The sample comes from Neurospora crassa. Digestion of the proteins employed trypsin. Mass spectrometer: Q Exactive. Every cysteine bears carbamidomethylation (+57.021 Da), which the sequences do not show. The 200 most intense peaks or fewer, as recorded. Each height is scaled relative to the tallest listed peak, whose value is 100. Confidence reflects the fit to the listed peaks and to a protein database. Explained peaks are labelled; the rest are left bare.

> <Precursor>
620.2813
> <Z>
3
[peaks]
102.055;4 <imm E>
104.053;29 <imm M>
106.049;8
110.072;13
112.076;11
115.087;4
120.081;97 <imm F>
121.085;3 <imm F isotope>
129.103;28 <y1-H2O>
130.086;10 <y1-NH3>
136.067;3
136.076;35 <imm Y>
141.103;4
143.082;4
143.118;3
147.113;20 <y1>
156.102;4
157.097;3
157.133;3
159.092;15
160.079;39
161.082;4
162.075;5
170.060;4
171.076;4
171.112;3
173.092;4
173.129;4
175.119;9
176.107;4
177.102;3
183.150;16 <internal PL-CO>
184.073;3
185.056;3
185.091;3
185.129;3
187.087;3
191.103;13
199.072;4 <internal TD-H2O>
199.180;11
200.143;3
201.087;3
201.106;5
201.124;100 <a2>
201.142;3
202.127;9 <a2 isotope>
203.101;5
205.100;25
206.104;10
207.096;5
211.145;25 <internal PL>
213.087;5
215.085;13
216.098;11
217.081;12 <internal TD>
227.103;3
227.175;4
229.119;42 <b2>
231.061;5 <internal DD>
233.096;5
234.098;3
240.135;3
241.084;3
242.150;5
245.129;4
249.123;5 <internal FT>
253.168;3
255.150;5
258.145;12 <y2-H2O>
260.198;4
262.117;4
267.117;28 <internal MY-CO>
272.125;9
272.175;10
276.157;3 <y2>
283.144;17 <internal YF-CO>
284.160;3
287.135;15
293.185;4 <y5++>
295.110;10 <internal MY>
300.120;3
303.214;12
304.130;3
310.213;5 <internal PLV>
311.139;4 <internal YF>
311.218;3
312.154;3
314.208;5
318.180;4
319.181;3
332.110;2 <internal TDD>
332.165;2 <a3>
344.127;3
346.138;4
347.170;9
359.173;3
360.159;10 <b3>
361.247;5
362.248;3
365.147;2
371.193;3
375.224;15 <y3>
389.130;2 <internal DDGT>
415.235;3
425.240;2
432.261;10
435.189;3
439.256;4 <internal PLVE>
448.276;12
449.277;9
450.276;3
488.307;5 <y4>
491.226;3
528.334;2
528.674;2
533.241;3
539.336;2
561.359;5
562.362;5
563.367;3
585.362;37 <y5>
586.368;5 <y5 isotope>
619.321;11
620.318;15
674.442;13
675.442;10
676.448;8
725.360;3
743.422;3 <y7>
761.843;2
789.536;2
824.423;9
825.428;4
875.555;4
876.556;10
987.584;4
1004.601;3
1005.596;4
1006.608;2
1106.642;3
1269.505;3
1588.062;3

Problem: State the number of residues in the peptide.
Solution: 16 residues in total.

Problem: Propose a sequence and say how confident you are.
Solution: DIMYFTDDDGTPLVEK, probability 0.90

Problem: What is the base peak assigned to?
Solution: The m/z 201.124 peak is a2, meaning the first 2 residues (DI), charge 1+, minus CO.

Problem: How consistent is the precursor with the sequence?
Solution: Since the calculated m/z is 620.2854, the error works out to -6.5 ppm.